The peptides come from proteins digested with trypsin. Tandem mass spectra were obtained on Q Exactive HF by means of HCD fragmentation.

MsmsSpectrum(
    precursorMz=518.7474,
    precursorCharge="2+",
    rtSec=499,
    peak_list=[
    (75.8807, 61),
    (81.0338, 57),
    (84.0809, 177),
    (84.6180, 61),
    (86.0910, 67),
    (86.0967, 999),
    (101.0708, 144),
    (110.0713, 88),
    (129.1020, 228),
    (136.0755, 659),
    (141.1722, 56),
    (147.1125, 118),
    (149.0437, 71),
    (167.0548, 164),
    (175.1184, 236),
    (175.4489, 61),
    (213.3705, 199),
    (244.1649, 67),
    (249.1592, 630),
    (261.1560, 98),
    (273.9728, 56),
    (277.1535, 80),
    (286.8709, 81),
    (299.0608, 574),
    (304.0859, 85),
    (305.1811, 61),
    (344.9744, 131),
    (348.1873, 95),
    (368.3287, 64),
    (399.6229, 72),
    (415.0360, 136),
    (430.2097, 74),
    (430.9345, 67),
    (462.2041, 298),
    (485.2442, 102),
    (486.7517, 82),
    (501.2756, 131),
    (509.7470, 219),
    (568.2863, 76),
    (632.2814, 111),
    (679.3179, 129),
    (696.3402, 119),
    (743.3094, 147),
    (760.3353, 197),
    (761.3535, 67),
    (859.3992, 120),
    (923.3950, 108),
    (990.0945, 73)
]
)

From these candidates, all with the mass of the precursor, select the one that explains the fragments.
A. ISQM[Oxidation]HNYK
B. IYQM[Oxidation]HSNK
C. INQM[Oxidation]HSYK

Best fit: B
Matched b and y ion counts: 3 for A, 9 for B and 3 for C.

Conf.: confident
Peaks accounted for:
- imm. K-17, 84.0809
- imm. L/I, 86.0967
- imm. Q, 101.0708
- imm. H, 110.0713
- y1-18, 129.1020
- imm. Y, 136.0755
- y1, 147.1125
- a2, 249.1592
- y2, 261.1560
- b2, 277.1535
- y3, 348.1873
- y7^2, 462.2041
- y4, 485.2442
- p-18^2, 509.7470
- y5-64, 568.2863
- y5, 632.2814
- y6-64, 696.3402
- y6-17, 743.3094
- y6, 760.3353
- y7-64, 859.3992
- y7, 923.3950